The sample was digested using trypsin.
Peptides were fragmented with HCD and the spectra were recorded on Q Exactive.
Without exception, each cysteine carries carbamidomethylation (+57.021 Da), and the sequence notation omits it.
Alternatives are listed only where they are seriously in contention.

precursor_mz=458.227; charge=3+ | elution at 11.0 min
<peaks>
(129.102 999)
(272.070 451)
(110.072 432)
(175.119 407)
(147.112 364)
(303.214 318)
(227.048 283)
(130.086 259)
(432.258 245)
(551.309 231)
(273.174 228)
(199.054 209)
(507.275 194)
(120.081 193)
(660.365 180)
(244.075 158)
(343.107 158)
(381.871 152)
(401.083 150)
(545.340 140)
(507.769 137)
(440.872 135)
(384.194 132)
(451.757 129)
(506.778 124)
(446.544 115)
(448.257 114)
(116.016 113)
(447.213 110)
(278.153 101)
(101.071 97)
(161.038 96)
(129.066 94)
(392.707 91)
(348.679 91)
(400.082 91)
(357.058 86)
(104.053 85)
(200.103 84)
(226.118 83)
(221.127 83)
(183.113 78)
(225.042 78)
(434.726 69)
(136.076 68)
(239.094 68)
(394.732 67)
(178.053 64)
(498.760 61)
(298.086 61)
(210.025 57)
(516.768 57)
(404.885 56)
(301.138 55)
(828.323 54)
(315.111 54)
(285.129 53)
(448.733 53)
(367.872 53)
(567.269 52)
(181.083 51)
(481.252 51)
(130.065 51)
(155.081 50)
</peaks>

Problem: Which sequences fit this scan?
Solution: {"CQ(-17.03)AQNKDLEKR": 0.85}

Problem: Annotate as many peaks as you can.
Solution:
175.119  y_1
303.214  y_2
432.258  y_3
545.340  y_4
273.174  y_4²⁺
660.365  y_5
394.732  y_6²⁺
451.757  y_7²⁺
551.309  y_9²⁺
367.872  y_9³⁺
404.885  y_10³⁺
272.070  b_2
343.107  b_3
828.323  b_7
506.778  y_8-H2O²⁺
507.275  y_8-NH3²⁺
244.075  a_2
315.111  a_3
101.071  Imm-Q